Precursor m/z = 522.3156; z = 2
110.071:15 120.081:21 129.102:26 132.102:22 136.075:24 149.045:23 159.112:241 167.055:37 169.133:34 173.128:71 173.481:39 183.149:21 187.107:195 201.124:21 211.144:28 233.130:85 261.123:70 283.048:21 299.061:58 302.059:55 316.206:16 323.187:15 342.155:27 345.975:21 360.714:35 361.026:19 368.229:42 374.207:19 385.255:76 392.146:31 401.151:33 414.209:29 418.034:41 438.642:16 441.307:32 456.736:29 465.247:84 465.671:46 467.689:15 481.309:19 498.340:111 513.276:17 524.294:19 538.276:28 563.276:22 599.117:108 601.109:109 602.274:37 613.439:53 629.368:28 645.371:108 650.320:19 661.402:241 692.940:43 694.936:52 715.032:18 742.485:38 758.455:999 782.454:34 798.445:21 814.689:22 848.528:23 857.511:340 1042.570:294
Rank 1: SVVPYLPRL
Match confidence: confident, 99%
Calculated mass: 1042.6175 Da; Precursor mass error: -0.8 ppm; Matched intensity: 48%; Cleavages seen: 6 of 8; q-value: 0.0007; Protein: Tyrosine-protein kinase ABL2 (ABL2, P42684); Location: 564-572; Taxon: Homo sapiens; Neutral mass: 1042.617 Da; Order not fixed by the main ion series: S1-V2, P7-R8
Peak identities:
132.102  y1
136.075  imm. Y
159.112  a2
183.149  internal LP-CO
187.107  b2
211.144  internal LP
233.130  internal PY-CO
261.123  internal PY
368.229  y3-NH3
374.207  internal PYL
385.255  y3
481.309  y4-NH3
498.340  y4
661.402  y5
758.455  y6

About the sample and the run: Organism: Homo sapiens. Sample details: run type: fraction series; strain: SK-N-MC expressing HLA-A*02:01; material: cells; health: Ewing sarcoma; treatment: untreated; extract: HLA class I peptides (bb7.2 immunoprecipitation); fraction: 9. Digestion: none; peptides measured without protease treatment. The mass spectrometer used for acquisition was Orbitrap Fusion.